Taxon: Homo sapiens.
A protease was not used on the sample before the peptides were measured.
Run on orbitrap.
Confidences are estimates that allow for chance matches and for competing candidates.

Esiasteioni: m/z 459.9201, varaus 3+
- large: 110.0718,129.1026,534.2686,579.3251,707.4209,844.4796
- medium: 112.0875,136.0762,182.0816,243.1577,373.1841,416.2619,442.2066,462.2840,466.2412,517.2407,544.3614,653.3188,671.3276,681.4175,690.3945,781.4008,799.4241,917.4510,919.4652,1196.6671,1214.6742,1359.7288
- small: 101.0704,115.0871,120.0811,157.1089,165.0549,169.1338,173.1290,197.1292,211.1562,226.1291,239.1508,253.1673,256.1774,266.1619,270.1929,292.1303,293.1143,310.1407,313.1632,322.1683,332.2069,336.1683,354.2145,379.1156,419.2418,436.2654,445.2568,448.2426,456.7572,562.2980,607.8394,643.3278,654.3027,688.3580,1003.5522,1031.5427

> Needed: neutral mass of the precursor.
Using (m/z − 1.00728) × 3, the mass is 1376.738 Da.

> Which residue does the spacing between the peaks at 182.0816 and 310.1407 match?
The spacing comes out at 128.0591. That corresponds to glutamine (Q), residue mass 128.0586.

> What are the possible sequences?
  RVYDHKLRQY, secure

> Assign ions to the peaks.
y1 at 182.0816, y2 at 310.1407, y3 at 466.2412, y4 at 579.3251, y5 at 707.4209, y5++ at 354.2145, y6 at 844.4796, b2 at 256.1774, b3 at 419.2418, b4 at 534.2686, b5 at 671.3276, b5++ at 336.1683, b6 at 799.4241, b7++ at 456.7572, b9 at 1196.6671, y2-H2O at 292.1303, y2-NH3 at 293.1143, y4-NH3 at 562.2980, y5-NH3 at 690.3945, b2-NH3 at 239.1508, b2-NH3++ at 120.0811, b4-NH3 at 517.2407, b5-H2O at 653.3188, b5-NH3 at 654.3027, b7-NH3++ at 448.2426, internal-HK at 266.1619, internal-LR at 270.1929, imm. Q at 101.0704, imm. H at 110.0718, imm. R-NH3 at 112.0875, imm. Y at 136.0762

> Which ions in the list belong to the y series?
y1, y2, y3, y4, y5 and y6.

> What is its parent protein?
Dual specificity tyrosine-phosphorylation-regulated kinase 3 (DYRK3, O43781), residues 225 to 234.